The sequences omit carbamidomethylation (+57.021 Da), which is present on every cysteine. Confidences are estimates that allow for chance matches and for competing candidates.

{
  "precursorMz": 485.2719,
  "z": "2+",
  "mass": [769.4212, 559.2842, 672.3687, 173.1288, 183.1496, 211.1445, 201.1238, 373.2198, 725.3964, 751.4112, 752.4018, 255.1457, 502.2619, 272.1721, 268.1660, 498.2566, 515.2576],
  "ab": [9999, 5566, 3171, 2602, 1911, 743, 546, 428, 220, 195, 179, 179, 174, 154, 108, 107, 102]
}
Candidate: TVPLGETPR, high
Chemical formula: C42H72N12O14 | Mass error: +0.2 ppm | Matched intensity: 99% | Bonds covered: 6 of 8 | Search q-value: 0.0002 | Precursor neutral mass: 968.529 Da | Order taken from the database: T1-V2, P8-R9
Fragment matches: 272.17 is y2+, 373.22 is y3+, 502.26 is y4+, 559.28 is y5+, 672.37 is y6+, 769.42 is y7+, 201.12 is b2+, 255.15 is y2-NH3+, 751.41 is y7-H2O+, 752.40 is y7-NH3+, 173.13 is a2+, 183.15 is int(PL-CO), 211.14 is int(PL), 268.17 is int(PLG), 498.26 is int(PLGET)

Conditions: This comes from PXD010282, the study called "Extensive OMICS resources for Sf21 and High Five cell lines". The study's record names Spodoptera frugiperda and Trichoplusia ni. The sample: strain: High Five; material: cells; extract: tryptic peptides, high pH reversed-phase prefractionated; method: MaxQuant Andromeda peak list, HCD FTMS. Digestion protease: trypsin. Fragment peaks have been charge-reduced to 1+ wherever their charge could be determined.